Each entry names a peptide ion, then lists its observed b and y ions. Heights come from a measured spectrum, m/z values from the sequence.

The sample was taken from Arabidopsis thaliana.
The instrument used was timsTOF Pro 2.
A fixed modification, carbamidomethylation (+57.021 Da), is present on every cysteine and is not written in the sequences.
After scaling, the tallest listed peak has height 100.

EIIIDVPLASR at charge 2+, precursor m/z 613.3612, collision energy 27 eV
[243.13, 89.3] (b2)
[469.30, 62.8] (b4)
[543.32, 76.9] (y5)
[584.33, 75.2] (b5)
[642.39, 45.5] (y6)
[683.40, 62.0] (b6)
[757.42, 100.0] (y7)
[870.50, 45.5] (y8)
[983.59, 64.5] (y9)

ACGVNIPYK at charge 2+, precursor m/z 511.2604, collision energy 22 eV
[289.10, 47.9] (b3)
[310.18, 62.0] (y2)
[407.23, 89.5] (y3)
[502.21, 63.7] (b5)
[520.31, 70.2] (y4)
[615.29, 41.5] (b6)
[634.36, 57.3] (y5)
[712.34, 67.8] (b7)
[733.42, 67.8] (y6)
[790.45, 100.0] (y7)
[950.48, 34.5] (y8)

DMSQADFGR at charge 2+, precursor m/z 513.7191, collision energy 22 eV
[247.07, 32.8] (b2)
[379.21, 79.0] (y3)
[494.24, 90.8] (y4)
[533.20, 52.9] (b5)
[565.27, 93.3] (y5)
[693.33, 88.2] (y6)
[780.36, 91.6] (y7)
[795.30, 82.4] (b7)
[852.32, 100.0] (b8)

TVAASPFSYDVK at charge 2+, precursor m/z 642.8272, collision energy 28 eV
[343.20, 76.6] (b4)
[524.27, 100.0] (y4)
[855.42, 100.0] (y7)
[942.46, 50.5] (y8)
[1013.49, 65.4] (y9)
[1084.53, 53.3] (y10)

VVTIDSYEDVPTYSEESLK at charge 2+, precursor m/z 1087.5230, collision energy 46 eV
[300.19, 100.0] (b3)
[413.28, 80.4] (b4)
[528.30, 60.8] (b5)
[605.31, 49.7] (y5)
[692.35, 76.2] (y6)
[907.44, 33.6] (b8)
[956.46, 63.6] (y8)
[1022.47, 69.9] (b9)
[1053.51, 60.2] (y9)
[1121.54, 76.2] (b10)
[1267.61, 31.5] (y11)

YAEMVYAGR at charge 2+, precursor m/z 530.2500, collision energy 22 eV
[364.15, 72.0] (b3)
[466.24, 100.0] (y4)
[565.31, 37.3] (y5)
[594.26, 16.1] (b5)
[825.39, 93.2] (y7)
[896.43, 96.6] (y8)

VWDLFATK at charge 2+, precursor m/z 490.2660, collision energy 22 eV
[319.20, 88.7] (y3)
[514.27, 30.4] (b4)
[579.35, 33.9] (y5)
[694.38, 93.1] (y6)
[732.37, 60.0] (b6)
[880.46, 100.0] (y7)

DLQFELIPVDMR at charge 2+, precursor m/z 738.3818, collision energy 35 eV
[306.16, 91.7] (y2)
[357.18, 100.0] (b3)
[504.25, 61.7] (b4)
[617.31, 75.2] (y5)
[633.29, 53.4] (b5)
[730.39, 49.6] (y6)
[746.37, 69.2] (b6)
[843.48, 86.5] (y7)
[972.52, 60.9] (y8)
[1119.59, 55.6] (y9)